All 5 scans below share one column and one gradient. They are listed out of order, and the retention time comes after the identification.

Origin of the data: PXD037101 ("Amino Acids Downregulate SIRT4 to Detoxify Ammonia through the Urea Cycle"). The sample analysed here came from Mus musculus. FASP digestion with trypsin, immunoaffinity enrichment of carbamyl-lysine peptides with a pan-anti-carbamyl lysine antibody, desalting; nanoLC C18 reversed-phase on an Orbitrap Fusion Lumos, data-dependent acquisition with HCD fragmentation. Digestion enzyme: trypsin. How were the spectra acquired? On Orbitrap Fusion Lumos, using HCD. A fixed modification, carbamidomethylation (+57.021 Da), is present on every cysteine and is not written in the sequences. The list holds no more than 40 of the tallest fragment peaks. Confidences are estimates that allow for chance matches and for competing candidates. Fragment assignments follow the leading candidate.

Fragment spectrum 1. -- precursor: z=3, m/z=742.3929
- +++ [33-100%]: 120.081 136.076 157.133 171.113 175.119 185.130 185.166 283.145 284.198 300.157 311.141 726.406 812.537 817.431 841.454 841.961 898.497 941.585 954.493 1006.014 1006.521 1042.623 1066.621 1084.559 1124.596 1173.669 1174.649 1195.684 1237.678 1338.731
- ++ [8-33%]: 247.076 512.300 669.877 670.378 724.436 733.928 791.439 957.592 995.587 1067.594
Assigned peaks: 175.119 [y1 +R]; 817.431 [y7]; 954.493 [y8 +H]; 1067.594 [y9 +L]; 1124.596 [y10 +G]; 1237.678 [y11 +L]; 1338.731 [y12 +T]; 669.877 [y12 2+]; 726.406 [y13 2+ +I]; 841.454 [y15 2+ +TE]; 185.130 [b2 +LA]; 300.157 [b3 +D]; 157.133 [a2]; 284.198 [int LGL]; 670.378 [y12 2+ isotope]; 841.961 [y15 2+ isotope]
Top hit: LADMLTEITLGLHACLQLGR
How sure: 90%
Lower-ranked matches: none close
tR = 57.7 min

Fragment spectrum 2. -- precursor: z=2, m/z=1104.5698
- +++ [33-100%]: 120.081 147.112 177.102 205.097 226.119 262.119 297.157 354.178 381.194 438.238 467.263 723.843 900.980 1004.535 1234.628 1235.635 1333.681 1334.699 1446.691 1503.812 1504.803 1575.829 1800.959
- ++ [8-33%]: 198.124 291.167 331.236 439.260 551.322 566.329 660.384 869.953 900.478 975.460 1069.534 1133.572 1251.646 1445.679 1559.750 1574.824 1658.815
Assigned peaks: 147.112 [y1 +K]; 331.236 [y3 +AI]; 660.384 [y6 +TEV]; 1004.535 [y9 +ACI]; 1133.572 [y10 +E]; 1234.628 [y11 +T]; 1333.681 [y12 +V]; 1503.812 [y14 +GL]; 1574.824 [y15 +A]; 900.478 [y17 2+ +PQ]; 205.097 [b2 +GF]; 262.119 [b3 +G]; 177.102 [a2]; 297.157 [int PQA]; 354.178 [int PQAG]; 467.263 [int PQAGL]; 566.329 [int PQAGLV]; 120.081 [imm(F)]; 1235.635 [y11 isotope]
Top hit: GFGFPQAGLVTEACITEVAIK
How sure: 99%
Lower-ranked matches: none close
tR = 54.0 min

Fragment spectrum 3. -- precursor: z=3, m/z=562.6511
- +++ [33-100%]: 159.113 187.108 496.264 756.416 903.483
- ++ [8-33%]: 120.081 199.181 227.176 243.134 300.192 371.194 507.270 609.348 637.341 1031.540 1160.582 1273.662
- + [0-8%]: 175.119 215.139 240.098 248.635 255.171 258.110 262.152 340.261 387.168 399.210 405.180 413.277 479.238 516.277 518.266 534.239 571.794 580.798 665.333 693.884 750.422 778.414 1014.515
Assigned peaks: 175.119 [y1 +R]; 262.152 [y2 +S]; 399.210 [y3 +H]; 496.264 [y4 +P]; 248.635 [y4 2+]; 609.348 [y5 +L]; 756.416 [y6 +F]; 903.483 [y7 +F]; 1031.540 [y8 +Q]; 516.277 [y8 2+]; 1160.582 [y9 +E]; 580.798 [y9 2+]; 1273.662 [y10 +L]; 637.341 [y10 2+]; 693.884 [y11 2+ +L]; 750.422 [y12 2+ +L]; 187.108 [b2 +SV]; 300.192 [b3 +L]; 413.277 [b4 +L]; 479.238 [y4-NH3]; 1014.515 [y8-NH3]; 507.270 [y8-H2O 2+]; 571.794 [y9-H2O 2+]; 159.113 [a2]; 199.181 [int LL-CO]; 215.139 [int LE-CO]; 227.176 [int LL]; 240.098 [int EQ-H2O]; 243.134 [int LE]; 258.110 [int EQ]; 340.261 [int LLL]; 371.194 [int LEQ]; 387.168 [int EQF-H2O]; 405.180 [int EQF]; 518.266 [int LEQF]; 120.081 [imm(F)]
Top hit: SVLLLEQFFLPHSR
How sure: 99%
Lower-ranked matches: none close
tR = 54.8 min

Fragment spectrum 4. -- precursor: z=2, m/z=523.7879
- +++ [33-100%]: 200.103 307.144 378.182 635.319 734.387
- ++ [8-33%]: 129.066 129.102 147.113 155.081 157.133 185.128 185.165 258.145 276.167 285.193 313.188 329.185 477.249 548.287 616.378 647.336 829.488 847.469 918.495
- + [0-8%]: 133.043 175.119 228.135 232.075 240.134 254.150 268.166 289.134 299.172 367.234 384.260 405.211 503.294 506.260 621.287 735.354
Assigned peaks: 147.113 [y1 +K]; 307.144 [y2 +C]; 378.182 [y3 +A]; 477.249 [y4 +V]; 548.287 [y5 +A]; 635.319 [y6 +S]; 734.387 [y7 +V]; 847.469 [y8 +L]; 129.066 [b2 +GA]; 200.103 [b3 +A]; 313.188 [b4 +L]; 129.102 [y1-H2O]; 289.134 [y2-H2O]; 285.193 [a4]; 157.133 [int AL-CO]; 185.128 [int AL]; 232.075 [int AC]; 240.134 [int VSA-H2O]; 258.145 [int VSA]; 329.185 [int SAVA]; 133.043 [imm(C(cam))]
Top hit: GAALVSAVACK
How sure: 99%
Lower-ranked matches: none close
tR = 26.7 min

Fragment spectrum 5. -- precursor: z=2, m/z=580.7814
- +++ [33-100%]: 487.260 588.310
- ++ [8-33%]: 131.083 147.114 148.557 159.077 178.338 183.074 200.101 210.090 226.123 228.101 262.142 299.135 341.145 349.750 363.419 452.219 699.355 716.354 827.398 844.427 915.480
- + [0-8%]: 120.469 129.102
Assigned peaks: 147.114 [y1 +K]; 262.142 [y2 +D]; 487.260 [y4 +PQ]; 588.310 [y5 +T]; 716.354 [y6 +Q]; 844.427 [y7 +Q]; 159.077 [b2 +AS]; 129.102 [y1-H2O]; 827.398 [y7-NH3]; 228.101 [b3-H2O]; 299.135 [b4-H2O]; 131.083 [a2]; 226.123 [int PQ]; 341.145 [int PQD]
Top hit: ASSAQQTPQDK
How sure: 99%
Lower-ranked matches: none close
tR = 7.4 min